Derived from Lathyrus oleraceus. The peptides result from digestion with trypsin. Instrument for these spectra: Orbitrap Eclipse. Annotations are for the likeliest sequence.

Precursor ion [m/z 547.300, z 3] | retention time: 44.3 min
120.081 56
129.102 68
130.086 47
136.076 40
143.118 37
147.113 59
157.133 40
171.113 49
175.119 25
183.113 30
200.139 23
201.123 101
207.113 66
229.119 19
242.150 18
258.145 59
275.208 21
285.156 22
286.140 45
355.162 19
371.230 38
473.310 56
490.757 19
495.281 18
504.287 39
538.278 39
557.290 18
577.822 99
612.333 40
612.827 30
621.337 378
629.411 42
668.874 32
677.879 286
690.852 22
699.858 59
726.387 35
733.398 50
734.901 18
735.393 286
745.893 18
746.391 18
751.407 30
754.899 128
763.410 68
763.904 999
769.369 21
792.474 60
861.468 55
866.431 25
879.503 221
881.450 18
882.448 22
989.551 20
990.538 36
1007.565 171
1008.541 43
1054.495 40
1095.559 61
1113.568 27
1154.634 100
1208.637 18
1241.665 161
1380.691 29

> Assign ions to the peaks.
{"147.113": "y_1 +K", "275.208": "y_2 +K", "473.310": "y_4 +PT", "629.411": "y_5 +R", "792.474": "y_6 +Y", "879.503": "y_7 +S", "1007.565": "y_8 +Q", "504.287": "y_8++", "1154.634": "y_9 +F", "577.822": "y_9++", "1241.665": "y_10 +S", "621.337": "y_10++", "677.879": "y_11++ +L", "735.393": "y_12++ +N[Deamidated]", "763.904": "y_13++ +G", "171.113": "b_2 +IG", "286.140": "b_3 +N[Deamidated]", "129.102": "y_1-H2O", "130.086": "y_1-NH3", "989.551": "y_8-H2O", "990.538": "y_8-NH3", "495.281": "y_8-H2O++", "612.333": "y_10-H2O++", "612.827": "y_10-NH3++", "668.874": "y_11-H2O++", "726.387": "y_12-H2O++", "754.899": "y_13-H2O++", "143.118": "a_2", "258.145": "a_3", "183.113": "internal LS-H2O", "201.123": "internal LS", "229.119": "internal N[Deamidated]L", "120.081": "immonium F", "136.076": "immonium Y"}

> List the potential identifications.
IGN[Deamidated]LSFQSYRPTKK
Estimated probability: 0.99
Not ruled out: nothing close